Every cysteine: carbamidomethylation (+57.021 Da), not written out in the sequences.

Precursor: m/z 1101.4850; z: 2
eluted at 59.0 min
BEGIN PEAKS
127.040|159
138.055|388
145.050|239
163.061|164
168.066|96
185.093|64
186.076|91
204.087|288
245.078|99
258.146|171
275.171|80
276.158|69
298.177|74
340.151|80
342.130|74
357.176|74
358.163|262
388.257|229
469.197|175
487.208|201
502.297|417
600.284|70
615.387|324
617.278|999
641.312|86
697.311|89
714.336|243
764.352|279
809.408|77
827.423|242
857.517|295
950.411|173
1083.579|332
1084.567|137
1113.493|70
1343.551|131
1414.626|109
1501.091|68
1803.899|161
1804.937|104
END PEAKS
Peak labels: b2-H2O at 185.093 | y2-H2O at 258.146 | y2 at 276.158 | b3-H2O at 298.177 | int IED-H2O at 340.151 | int PED at 342.130 | int IED at 358.163 | y5 at 617.278 | b6-H2O at 641.312 | y6 at 764.352 | y8 at 950.411 | y9 at 1113.493 | y11 at 1343.551 | y12 at 1414.626
Best hit: TTIEDVEATEYGEFPEDEK, 0.90
Formula: C95H140N20O40
Monoisotopic mass: 2200.9536 Da
Error: +0.9 ppm
Bonds covered: 7 of 18
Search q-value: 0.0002
Taxon: Apis mellifera

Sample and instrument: Sample organism: Apis mellifera. The study asks why honey bees selected for royal jelly production raise far more queens, focusing on sensory differences in nurse bees. Antennal proteomes of nurse bees from unselected Italian bees and royal jelly bees (3 colonies each) were compared by label-free quantification. Proteolysis: trypsin. For these measurements the instrument was Q Exactive.